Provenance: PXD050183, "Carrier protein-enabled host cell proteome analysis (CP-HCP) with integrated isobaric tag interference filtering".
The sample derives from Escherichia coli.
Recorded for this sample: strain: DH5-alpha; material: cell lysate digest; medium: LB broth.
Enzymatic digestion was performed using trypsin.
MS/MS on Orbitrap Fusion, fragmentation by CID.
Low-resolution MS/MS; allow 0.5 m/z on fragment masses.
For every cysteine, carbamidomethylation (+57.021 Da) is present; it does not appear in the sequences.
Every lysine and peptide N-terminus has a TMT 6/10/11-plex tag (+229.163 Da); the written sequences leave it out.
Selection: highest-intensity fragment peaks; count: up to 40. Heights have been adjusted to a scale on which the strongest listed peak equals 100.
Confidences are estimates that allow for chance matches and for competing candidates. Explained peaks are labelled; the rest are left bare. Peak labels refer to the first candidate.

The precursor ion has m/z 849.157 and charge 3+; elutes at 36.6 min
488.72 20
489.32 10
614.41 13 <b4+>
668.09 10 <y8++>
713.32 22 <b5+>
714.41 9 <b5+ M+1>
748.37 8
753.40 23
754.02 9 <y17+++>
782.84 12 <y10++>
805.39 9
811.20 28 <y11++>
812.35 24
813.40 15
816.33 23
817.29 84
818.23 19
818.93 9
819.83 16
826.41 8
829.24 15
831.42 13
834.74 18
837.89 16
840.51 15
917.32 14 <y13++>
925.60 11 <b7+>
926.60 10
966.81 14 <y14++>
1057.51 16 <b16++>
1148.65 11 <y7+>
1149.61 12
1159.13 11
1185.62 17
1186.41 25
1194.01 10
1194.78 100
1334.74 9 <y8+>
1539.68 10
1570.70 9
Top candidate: GNNVVVLGTQWGDEGKGK [99%]
Molecular formula: C104[13C]12H188N27[15N]3O33; Theoretical neutral mass: 2544.4269 Da; Matched intensity: 24%; Bonds covered: 8 of 17; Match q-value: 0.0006; From protein: Adenylosuccinate synthetase (purA, P0A7D6); Position in protein: 2-19; Taxon: Escherichia coli